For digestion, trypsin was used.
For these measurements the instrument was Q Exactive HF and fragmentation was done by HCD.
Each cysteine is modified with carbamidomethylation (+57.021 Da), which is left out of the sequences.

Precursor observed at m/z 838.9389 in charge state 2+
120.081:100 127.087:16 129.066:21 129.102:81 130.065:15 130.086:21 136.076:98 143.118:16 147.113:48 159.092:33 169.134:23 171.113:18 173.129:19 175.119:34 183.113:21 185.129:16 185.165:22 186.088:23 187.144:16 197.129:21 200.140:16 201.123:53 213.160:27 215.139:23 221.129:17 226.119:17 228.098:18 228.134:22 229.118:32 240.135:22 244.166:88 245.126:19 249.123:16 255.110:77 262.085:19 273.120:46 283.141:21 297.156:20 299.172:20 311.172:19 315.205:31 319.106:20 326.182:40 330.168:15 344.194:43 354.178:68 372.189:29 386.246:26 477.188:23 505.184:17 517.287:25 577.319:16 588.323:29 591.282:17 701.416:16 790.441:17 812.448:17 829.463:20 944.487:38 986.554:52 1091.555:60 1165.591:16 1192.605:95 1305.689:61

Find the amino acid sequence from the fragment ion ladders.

The 2+ precursor at m/z 838.9389 corresponds to a neutral mass of 1675.863 Da.

Series: y; read from: C-terminus; start: water plus a proton (19.018):
y1 147.113: +128.095 = K
y2 244.166: +97.053 = P
y3 315.205: +71.039 = A
y4 386.246: +71.041 = A
y5 517.287: +131.041 = M
y6 588.323: +71.036 = A
y8 829.463: +241.140 = tentatively L/I + Q, order unknown
y9 944.487: +115.024 = D
y10 1091.555: +147.068 = F
y11 1192.605: +101.050 = T
y12 1305.689: +113.084 = L/I
Subtract the last y ion from the whole peptide (MH+): 371.18 = a stretch that the mass alone does not identify

Start at 1.007 (a proton) and follow the b series from the N-terminus:
b ion 129.066: +128.059 = tentatively Q, or A + G, order unknown
b ion 186.088: +57.022 = G
b ion 273.120: +87.032 = S
b ion 372.189: +99.069 = V

So far the sequence reads [gap 128.059]GSVLTFD[gap 241.140]AMAAPK, with masses in place of the unread parts. Each L may be isoleucine.

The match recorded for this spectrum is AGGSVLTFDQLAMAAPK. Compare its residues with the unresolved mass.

AG accounts for the 128.059 gap (calc. 128.059).
QL accounts for the 241.140 gap (calc. 241.143).
Calculated mass 1675.860 Da; observed 1675.863 Da.

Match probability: 99%
Identified fragments:
147.113,y1
244.166,y2
315.205,y3
386.246,y4
517.287,y5
588.323,y6
829.463,y8
944.487,y9
1091.555,y10
1192.605,y11
1305.689,y12
129.066,b2
186.088,b3
273.120,b4
372.189,b5
129.102,y1-18
130.086,y1-17
812.448,y8-17
255.110,b4-18
354.178,b5-18
245.126,a4
344.194,a5
185.129,LA internal
185.165,VL-28 internal
187.144,LT-28 internal
197.129,LT-18 internal
213.160,VL internal
215.139,LT internal
221.129,TF-28 internal
240.135,AAP internal
249.123,TF internal
120.081,imm. F